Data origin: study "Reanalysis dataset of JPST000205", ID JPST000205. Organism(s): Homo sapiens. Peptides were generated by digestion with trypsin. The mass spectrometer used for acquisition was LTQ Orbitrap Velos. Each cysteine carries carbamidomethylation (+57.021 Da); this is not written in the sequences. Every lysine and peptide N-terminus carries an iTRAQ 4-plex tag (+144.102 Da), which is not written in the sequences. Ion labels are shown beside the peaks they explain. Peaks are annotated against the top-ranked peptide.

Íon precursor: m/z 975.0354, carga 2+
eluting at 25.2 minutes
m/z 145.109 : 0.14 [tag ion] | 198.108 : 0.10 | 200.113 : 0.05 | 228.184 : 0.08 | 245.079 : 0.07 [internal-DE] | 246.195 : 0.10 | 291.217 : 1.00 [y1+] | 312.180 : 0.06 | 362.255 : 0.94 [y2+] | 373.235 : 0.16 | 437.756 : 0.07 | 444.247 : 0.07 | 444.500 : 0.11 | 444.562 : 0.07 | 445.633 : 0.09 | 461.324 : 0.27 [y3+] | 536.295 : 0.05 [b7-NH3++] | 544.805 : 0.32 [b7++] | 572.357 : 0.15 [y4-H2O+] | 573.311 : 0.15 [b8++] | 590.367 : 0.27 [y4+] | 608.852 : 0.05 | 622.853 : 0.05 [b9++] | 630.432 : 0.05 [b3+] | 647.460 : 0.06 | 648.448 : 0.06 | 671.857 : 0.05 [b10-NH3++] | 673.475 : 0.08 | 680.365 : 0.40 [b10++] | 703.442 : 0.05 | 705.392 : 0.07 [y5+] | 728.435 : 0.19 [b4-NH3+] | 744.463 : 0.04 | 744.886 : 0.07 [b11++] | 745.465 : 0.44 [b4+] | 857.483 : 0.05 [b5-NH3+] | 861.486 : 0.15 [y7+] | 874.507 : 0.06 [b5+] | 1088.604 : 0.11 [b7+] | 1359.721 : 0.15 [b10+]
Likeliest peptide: RKGDEVDGVDEVAK (prob. 99%)
Mods: only the fixed ones | Molecular formula: C74[13C]9H141N22[15N]3O28 | Backbone bonds with an ion: 10 of 13 | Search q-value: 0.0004 | Protein match: Poly [ADP-ribose] polymerase 1 (PARP1, P09874) | Residues: 208-221 | Species: Homo sapiens | Observed mass: 1948.056 Da